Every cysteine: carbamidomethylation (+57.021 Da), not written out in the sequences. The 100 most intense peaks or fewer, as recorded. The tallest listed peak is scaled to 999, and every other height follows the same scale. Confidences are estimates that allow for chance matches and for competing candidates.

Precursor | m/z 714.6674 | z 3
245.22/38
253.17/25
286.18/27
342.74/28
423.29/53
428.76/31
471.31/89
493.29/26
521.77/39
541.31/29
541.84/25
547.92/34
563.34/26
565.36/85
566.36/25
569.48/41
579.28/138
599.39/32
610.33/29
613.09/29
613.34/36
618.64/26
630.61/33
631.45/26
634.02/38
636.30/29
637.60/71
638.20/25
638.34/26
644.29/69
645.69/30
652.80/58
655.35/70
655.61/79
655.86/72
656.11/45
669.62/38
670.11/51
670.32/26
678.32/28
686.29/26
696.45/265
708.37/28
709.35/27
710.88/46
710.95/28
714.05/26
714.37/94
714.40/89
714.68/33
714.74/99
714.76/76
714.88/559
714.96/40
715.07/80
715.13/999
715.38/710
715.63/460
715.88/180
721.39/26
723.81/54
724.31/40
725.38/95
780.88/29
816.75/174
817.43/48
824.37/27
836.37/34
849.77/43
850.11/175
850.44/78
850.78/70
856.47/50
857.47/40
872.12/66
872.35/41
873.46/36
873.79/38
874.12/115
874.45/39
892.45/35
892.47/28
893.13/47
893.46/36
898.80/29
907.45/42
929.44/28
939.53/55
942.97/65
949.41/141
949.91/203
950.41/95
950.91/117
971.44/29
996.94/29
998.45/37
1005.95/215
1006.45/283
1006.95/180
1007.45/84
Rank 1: VWNTHADFADECPKPELL (99%)
Modifications: only the fixed ones; Formula: C96H140N24O30S; Mass error: -3.9 ppm; Matched intensity: 16%; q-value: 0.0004; From protein: Ran-specific GTPase-activating protein (RANBP1, P43487); Neutral mass: 2140.980 Da; Residues the ladder does not order: V1-W2, T4-H5, A6-D7, P15-E16
Identified fragments: {"245.22": "y2", "286.18": "b2", "471.31": "y4", "521.77": "b9++", "579.28": "b10++", "599.39": "y5", "638.34": "b5", "696.45": "y6", "723.81": "b12++", "824.37": "b7", "836.37": "b14++", "856.47": "y7", "872.12": "y15++", "949.91": "b16++", "971.44": "b8", "1006.45": "b17++"}

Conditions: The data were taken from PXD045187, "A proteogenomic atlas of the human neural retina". The origin of the sample is Homo sapiens. Sample conditions: material: neural retina; clinical group: healthy (no visual impairment). Protein digestion was performed with chymotrypsin. Recorded on timsTOF Pro 2. Expect fragment mass errors of up to 0.5 m/z.